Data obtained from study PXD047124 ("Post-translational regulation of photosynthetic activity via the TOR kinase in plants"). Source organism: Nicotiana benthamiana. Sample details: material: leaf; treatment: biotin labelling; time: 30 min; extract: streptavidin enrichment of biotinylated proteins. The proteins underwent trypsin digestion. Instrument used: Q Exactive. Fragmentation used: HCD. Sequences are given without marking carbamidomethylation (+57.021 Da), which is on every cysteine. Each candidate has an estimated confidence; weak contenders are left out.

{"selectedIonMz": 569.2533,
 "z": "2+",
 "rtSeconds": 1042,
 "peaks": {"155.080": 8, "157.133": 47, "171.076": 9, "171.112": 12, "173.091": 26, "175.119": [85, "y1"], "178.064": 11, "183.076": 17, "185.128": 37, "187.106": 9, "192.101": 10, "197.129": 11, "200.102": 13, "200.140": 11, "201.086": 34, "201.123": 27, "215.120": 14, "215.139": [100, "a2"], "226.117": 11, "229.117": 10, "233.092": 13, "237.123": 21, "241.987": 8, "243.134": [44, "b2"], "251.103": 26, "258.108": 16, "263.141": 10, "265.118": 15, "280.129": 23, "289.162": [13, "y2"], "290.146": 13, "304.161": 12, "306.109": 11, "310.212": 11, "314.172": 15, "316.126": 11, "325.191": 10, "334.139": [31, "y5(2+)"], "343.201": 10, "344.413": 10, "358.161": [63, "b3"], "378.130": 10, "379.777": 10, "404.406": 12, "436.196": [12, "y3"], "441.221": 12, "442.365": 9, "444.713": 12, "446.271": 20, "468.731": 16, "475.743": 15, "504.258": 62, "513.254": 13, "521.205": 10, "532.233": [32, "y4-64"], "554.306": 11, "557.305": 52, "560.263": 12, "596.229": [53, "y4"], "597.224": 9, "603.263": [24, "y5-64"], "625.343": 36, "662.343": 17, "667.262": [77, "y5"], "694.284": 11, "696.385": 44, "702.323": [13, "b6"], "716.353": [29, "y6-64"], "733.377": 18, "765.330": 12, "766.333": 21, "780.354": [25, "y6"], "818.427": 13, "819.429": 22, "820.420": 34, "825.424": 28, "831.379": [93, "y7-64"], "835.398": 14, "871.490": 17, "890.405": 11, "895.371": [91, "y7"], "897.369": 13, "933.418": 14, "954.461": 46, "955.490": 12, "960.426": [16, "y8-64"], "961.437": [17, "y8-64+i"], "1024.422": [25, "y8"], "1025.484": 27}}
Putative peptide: LEDLACM[Oxidation]NR, 99%
Chemical formula: C44H76N14O17S2 | Share of listed intensity explained: 40% | Backbone bonds with an ion: 8 of 8 | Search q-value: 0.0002 | Observed mass: 1136.492 Da | Order taken from the database: none